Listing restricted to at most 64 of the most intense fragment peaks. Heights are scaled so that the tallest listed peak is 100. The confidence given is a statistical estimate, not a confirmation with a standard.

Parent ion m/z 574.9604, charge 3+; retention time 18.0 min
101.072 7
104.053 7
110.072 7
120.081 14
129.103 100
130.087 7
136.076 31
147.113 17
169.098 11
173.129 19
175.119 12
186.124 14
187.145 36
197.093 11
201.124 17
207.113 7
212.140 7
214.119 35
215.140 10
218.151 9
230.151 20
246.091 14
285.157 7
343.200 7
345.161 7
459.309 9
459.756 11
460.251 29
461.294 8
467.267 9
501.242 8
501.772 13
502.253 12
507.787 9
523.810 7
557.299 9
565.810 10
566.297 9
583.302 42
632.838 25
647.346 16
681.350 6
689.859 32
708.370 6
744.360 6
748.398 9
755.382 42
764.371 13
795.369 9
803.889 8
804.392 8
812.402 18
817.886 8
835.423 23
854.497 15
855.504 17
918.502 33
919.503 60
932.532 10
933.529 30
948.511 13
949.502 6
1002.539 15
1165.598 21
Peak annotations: immonium Q = 101.072, immonium M = 104.053, y1-H2O = 129.103, y1-NH3 = 130.087, immonium Y = 136.076, y1 = 147.113, a2 = 186.124, b2-NH3 = 197.093, y2-NH3 = 201.124, b2 = 214.119, y2 = 218.151, y4²⁺ = 230.151, b3 = 345.161, y9²⁺ = 501.772, y10²⁺ = 583.302, y11²⁺ = 632.838, y12-NH3²⁺ = 681.350, y12²⁺ = 689.859, b13-H2O²⁺ = 744.360, y13²⁺ = 755.382, y14-NH3²⁺ = 803.889, y14-NH3²⁺ isotope = 804.392, y14²⁺ = 812.402, y9 = 1002.539, y10 = 1165.598
Top candidate: VNMNVYSNGRELQAK [almost certain]
PTMs: none
Formula: C72H119N23O24S
Monoisotopic mass: 1721.8519 Da
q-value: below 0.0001
From protein: Glutamyl-tRNA(Gln) amidotransferase subunit D (gatD, P61400)

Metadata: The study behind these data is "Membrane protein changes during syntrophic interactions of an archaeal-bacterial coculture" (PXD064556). Species listed for the study: Nitratidesulfovibrio vulgaris str. Hildenborough and Methanococcus maripaludis S2. Recorded for this sample: treatment: monoculture; material: whole cells; medium: CCMA medium, anaerobic, 37 °C; time: stationary phase. Protein digestion was performed with trypsin. Setup: Orbitrap Exploris 480, HCD.